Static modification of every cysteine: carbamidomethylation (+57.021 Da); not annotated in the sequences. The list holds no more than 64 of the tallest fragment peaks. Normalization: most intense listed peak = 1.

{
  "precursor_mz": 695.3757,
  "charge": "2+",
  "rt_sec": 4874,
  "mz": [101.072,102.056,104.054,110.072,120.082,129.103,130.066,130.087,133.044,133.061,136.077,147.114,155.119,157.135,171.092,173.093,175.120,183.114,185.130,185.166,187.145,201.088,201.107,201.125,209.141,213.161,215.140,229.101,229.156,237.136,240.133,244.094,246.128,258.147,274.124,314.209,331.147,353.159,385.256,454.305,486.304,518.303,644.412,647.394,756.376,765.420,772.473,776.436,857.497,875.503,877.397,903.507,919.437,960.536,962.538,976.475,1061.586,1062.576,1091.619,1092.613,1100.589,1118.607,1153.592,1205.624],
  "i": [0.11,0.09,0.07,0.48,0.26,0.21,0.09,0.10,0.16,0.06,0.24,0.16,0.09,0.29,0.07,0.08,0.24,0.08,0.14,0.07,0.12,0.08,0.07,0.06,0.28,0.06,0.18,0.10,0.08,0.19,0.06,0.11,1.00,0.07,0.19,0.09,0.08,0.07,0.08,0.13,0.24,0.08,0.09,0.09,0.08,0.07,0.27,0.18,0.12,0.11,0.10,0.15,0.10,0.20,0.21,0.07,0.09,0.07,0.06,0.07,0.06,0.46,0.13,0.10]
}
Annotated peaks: 229.156 [y2] | 385.256 [y3] | 647.394 [y5] | 776.436 [y6] | 875.503 [y7] | 962.538 [y8] | 1205.624 [y10] | 185.130 [b2] | 857.497 [y7-H2O] | 157.135 [a2] | 101.072 [immonium Q] | 102.056 [immonium E] | 136.077 [immonium Y]
Proposed peptides:
1) AIDQSVEYVRPL | probable, 95%
Calculated monoisotopic mass: 1388.7300 Da
Precursor error: +4.9 ppm
Explained intensity: 20%
Bond coverage: 7 of 11
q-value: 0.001
Measured neutral mass: 1388.737 Da
Termini: one end was not made by the enzyme

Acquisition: Source organism: Candida albicans. Sample conditions: material: isolated mitochondria; extract: FASP trypsin digest. The protease here was trypsin. Run on LTQ Orbitrap Elite, fragmented with HCD.